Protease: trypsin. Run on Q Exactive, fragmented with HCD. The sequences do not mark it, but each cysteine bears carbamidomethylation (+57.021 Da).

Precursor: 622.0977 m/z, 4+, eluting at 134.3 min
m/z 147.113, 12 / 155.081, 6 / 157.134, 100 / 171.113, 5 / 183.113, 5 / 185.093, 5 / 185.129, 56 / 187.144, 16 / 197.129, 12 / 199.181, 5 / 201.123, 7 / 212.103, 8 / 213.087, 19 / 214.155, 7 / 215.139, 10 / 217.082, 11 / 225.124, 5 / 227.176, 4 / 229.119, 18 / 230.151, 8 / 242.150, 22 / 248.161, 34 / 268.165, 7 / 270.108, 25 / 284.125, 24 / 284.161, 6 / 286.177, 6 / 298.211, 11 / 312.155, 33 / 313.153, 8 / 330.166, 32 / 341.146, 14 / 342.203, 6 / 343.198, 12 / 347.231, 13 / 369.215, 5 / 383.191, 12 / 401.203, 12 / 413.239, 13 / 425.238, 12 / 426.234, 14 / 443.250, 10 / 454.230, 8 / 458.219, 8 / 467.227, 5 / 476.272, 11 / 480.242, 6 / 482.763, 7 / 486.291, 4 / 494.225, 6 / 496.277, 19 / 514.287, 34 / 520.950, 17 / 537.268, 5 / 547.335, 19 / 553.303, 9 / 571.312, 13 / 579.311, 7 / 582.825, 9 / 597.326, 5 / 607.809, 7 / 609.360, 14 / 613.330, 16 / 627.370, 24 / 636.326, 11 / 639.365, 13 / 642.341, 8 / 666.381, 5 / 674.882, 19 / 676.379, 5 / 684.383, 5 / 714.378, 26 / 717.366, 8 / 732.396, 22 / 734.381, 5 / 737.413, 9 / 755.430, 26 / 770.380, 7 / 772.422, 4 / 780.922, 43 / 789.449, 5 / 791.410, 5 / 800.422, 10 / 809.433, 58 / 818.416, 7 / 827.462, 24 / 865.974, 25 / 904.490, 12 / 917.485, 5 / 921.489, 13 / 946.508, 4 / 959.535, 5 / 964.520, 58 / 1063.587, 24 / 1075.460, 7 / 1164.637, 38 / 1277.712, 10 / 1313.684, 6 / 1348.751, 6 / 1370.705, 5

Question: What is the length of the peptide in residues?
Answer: The peptide has 23 residues.

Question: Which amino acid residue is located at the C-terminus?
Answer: K, that is, lysine.

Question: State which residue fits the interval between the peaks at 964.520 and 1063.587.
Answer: The gap comes to 99.067. The residue that fits is valine (V), residue mass 99.068.

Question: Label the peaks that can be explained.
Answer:
y1 +K 147.11
y2 +T 248.16
y3 +V 347.23
y4 +E 476.27
y5 +H 613.33
y6 +T 714.38
y7 +L 827.46
y8 +H 964.52
y8(2+) 482.76
y9 +V 1063.59
y10 +T 1164.64
y10(2+) 582.83
y11 +L 1277.71
y11(2+) 639.37
y12 +A 1348.75
y12(2+) 674.88
y13(2+) +D 732.40
y14(2+) +P 780.92
y14(3+) 520.95
y15(2+) +G 809.43
y16(2+) +L 865.97
b2 +AL 185.13
b3 +L 298.21
b4 +D 413.24
b5 +T 514.29
b6 +L 627.37
b7 +Q 755.43
y2-18 230.15
y8-18 946.51
y15-18(2+) 800.42
y17-17(2+) 921.49
b5-18 496.28
b6-18 609.36
b7-18 737.41
a2 157.13
a5 486.29
int(GP) 155.08
int(LG) 171.11
int(TV-18) 183.11
int(PD-28) 185.09
int(TL-28) 187.14
int(TL-18) 197.13
int(LL-28) 199.18
int(TV) 201.12
int(PD) 213.09
int(LQ-28) 214.16
int(TL) 215.14
int(DT) 217.08
int(LL) 227.18
int(LD) 229.12
int(LQ) 242.15
int(LGP) 268.17
int(GPD) 270.11
int(PDA) 284.13
int(ALT) 286.18
int(LDT-18) 312.16
int(LDT) 330.17
int(GPDA) 341.15
int(LLD) 342.20
int(TLQ) 343.20
int(LGPD) 383.19
int(DALT) 401.20
int(LLDT) 443.25
int(THEV) 467.23
int(PDALTV) 597.33

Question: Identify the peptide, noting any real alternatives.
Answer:
- ALLDTLQLGPDALTVHLTHEVTK	0.99

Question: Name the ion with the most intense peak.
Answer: At m/z 157.134 the ion is a2, which denotes the first 2 residues (AL), charge 1+, minus CO.

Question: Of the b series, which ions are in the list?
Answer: b2, b3, b4, b5, b6 and b7.

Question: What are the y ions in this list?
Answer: y1, y2, y3, y4, y5, y6, y7, y8, y9, y10, y11, y12, y13, y14, y15 and y16.

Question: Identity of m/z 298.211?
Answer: At m/z 298.211 the ion is b3, which denotes the first 3 residues (ALL), charge 1+.